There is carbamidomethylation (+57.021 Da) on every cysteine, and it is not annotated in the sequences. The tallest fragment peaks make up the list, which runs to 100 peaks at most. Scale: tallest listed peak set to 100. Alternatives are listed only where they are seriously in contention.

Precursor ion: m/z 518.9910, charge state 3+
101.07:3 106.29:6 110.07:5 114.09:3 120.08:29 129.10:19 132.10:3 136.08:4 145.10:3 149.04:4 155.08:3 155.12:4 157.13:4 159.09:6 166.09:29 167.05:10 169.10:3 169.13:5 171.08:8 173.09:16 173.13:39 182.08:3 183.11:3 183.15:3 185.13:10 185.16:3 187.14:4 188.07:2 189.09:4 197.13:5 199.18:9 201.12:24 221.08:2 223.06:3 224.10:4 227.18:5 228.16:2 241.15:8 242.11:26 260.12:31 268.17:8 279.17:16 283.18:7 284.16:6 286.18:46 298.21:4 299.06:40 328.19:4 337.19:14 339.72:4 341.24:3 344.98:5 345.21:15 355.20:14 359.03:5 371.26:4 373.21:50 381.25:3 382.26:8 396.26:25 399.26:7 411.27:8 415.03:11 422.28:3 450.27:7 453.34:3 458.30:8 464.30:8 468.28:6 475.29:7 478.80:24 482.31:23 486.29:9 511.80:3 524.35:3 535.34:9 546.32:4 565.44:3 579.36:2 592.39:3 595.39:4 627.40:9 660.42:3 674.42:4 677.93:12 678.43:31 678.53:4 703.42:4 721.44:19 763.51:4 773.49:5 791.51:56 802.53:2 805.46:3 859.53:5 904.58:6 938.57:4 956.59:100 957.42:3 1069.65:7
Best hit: ISTALIPGKKAPVLF 99%
Modifications: none; Formula: C75H127N17O18; Precursor error: -2.1 ppm; Intensity explained: 65%; Backbone bonds with an ion: 11 of 14; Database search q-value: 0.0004; From protein: NAD(P) transhydrogenase, mitochondrial (NNT, Q13423); Protein positions: 315-329; Neutral mass: 1553.951 Da; Order not fixed by the main ion series: P7-K9, P12-V13
Ions assigned:
Imm-F: 120.08
internal-TA-CO: 145.10
internal-PG: 155.08
internal-AL-CO: 157.13
y1: 166.09
internal-AP: 169.10
internal-PV-CO: 169.13
internal-ST-H2O: 171.08
internal-TA: 173.09
a2: 173.13
b2-H2O: 183.11
internal-AL: 185.13
internal-ST: 189.09
internal-PV: 197.13
internal-LI-CO: 199.18
b2: 201.12
internal-LI: 227.18
internal-STA-H2O: 242.11
internal-STA: 260.12
internal-IPG: 268.17
y2: 279.17
internal-PGK: 283.18
b3-H2O: 284.16
internal-TAL: 286.18
internal-ALI: 298.21
a4: 345.21
b4-H2O: 355.20
b4: 373.21
internal-LIPG: 381.25
internal-IPGK: 396.26
internal-TALI: 399.26
internal-PGKK: 411.27
a5: 458.30
b5-H2O: 468.28
y4: 475.29
y9++: 478.80
internal-PGKKA: 482.31
b5: 486.29
y10++: 535.34
y5: 546.32
y12++: 627.40
y6: 674.42
y13++: 677.93
y14++: 721.44
y9: 956.59

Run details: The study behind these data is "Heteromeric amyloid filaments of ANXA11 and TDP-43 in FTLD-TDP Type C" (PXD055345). The sample comes from Homo sapiens. Sarkosyl-insoluble filaments were extracted from cortex of individuals with FTLD-TDP Type C and analysed by chymotryptic peptide mass spectrometry. The aim was to identify the proteins that make up the filaments, including ANXA11 together with TDP-43. Runs are STAGE-tip peptide fractions from two individuals. The enzyme used for digestion was chymotrypsin. The peptide ions were fragmented by HCD; the mass spectrometer was Q Exactive Plus.